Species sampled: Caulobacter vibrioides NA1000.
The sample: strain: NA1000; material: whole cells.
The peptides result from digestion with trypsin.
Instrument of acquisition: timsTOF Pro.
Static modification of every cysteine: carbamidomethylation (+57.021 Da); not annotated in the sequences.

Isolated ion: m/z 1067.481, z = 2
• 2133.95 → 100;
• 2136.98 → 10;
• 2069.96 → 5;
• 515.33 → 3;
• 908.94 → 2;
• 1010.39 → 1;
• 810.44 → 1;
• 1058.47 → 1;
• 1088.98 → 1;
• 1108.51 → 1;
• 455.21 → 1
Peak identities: 515.33 [y5], 455.21 [b4], 1058.47 [prec-H2O++], 2133.95 [prec]
Candidate: HVM[+15.9949]ADTLEDSATGCDAGIVR
Match confidence: possible, 60%
Neutral mass: 2132.947 Da